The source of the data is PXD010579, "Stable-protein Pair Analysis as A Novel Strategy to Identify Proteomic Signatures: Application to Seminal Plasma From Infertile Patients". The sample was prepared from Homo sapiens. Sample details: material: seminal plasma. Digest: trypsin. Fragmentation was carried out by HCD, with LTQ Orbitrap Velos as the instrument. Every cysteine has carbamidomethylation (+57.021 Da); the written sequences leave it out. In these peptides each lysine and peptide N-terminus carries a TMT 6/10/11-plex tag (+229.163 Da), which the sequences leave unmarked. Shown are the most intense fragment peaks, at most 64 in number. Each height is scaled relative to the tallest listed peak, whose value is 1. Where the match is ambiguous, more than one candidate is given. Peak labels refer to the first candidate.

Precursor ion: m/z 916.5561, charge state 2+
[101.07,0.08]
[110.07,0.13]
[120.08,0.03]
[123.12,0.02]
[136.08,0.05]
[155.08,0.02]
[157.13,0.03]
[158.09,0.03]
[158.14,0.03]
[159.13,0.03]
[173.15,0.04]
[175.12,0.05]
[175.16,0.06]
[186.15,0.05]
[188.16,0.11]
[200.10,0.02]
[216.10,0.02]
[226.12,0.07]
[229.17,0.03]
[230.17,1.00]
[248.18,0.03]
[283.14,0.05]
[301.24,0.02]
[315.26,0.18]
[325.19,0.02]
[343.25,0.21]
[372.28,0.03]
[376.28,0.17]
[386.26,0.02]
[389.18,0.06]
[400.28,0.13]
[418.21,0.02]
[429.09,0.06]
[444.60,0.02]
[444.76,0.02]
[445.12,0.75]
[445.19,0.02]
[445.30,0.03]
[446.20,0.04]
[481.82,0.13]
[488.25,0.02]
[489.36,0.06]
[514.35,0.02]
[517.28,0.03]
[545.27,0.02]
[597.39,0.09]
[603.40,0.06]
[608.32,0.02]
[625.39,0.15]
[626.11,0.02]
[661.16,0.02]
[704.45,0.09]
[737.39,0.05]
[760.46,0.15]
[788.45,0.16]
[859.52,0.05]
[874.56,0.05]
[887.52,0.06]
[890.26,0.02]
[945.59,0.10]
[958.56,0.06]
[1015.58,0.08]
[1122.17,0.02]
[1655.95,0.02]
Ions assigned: [(376.28, "y1"), (489.36, "y2"), (603.40, "y3"), (704.45, "y4"), (874.56, "y6"), (945.59, "y7"), (343.25, "b1"), (400.28, "b2"), (625.39, "b4"), (788.45, "b5"), (887.52, "b6"), (958.56, "b7"), (1015.58, "b8"), (315.26, "a1"), (372.28, "a2"), (597.39, "a4"), (760.46, "a5"), (859.52, "a6"), (283.14, "internal GPQ"), (389.18, "internal PQY"), (446.20, "internal GPQY"), (488.25, "internal PQYV"), (101.07, "imm Q"), (136.08, "imm Y"), (230.17, "cleaved tag")]
Putative peptide: LGPQYVAGITNLK (almost certain)
Theoretical neutral mass: 1831.0973 Da
Error: +0.2 ppm
Intensity explained: 60%
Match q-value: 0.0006
Taxon: Homo sapiens
Observed mass: 1831.098 Da
Order taken from the database: P3-Q4